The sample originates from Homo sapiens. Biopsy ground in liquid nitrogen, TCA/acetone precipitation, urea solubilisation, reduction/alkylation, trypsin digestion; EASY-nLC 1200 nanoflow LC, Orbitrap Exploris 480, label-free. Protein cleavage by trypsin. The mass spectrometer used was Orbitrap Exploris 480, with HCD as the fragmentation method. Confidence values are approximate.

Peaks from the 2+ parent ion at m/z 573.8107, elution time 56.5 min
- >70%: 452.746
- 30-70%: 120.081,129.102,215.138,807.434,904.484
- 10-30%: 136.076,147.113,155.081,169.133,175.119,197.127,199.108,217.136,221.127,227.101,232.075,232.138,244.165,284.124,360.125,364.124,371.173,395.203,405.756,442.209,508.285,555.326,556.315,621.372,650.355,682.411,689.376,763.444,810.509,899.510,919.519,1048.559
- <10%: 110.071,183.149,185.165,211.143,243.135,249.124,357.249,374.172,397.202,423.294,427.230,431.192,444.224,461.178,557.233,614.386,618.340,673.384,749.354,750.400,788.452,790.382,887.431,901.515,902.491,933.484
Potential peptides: {"ELPGELLGYR": "99%"}
Formula: C52H83N13O16 | Species: Homo sapiens
Peak identities: 136.08 imm Y; 175.12 y(1)+; 215.14 a(2)+; 243.14 b(2)+; 284.12 PGE internal; 395.20 y(3)+; 397.20 b(4)+; 452.75 y(8)++; 508.29 y(4)+; 621.37 y(5)+; 807.43 y(7)+; 904.48 y(8)+